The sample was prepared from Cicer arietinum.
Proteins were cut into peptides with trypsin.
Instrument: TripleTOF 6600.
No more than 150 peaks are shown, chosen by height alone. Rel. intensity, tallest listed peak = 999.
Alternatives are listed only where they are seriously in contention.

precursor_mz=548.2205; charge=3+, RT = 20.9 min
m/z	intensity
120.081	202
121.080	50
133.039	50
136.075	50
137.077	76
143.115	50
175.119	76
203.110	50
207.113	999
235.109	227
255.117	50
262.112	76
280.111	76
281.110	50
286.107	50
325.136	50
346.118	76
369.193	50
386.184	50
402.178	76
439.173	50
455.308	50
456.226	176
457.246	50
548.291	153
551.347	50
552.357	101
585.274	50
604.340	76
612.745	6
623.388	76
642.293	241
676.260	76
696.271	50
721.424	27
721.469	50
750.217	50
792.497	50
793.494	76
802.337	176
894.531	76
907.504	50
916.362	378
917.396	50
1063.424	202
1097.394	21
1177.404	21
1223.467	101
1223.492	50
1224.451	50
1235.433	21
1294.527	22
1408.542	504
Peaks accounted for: 175.12 -> y_1 +R, 369.19 -> y_3 +GH, 456.23 -> y_4 +S, 585.27 -> y_5 +E, 642.29 -> y_6 +G, 802.34 -> y_7 +C(cam), 916.36 -> y_8 +N, 1063.42 -> y_9 +F, 1223.47 -> y_10 +C(cam), 1294.53 -> y_11 +A, 676.26 -> y_12 2+ +G, 1408.54 -> y_13 +G, 235.11 -> b_2 +SF, 696.27 -> y_13-NH3 2+, 402.18 -> b_5-H2O, 207.11 -> a_2, 346.12 -> int(GGAC(cam)), 120.08 -> immonium F
Shortlist:
1. SFGGAC(cam)FNC(cam)GESGHR (confidence 99%)
PTMs: carbamidomethylation on C6 and carbamidomethylation on C9
Molecular formula: C66H95N23O23S2
Theoretical neutral mass: 1641.6413 Da
Intensity explained: 66%
Cleavages seen: 12 of 14
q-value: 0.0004
Protein's organism: Cicer arietinum
Neutral mass: 1641.640 Da
Order not fixed by the main ion series: S1-F2, G13-H14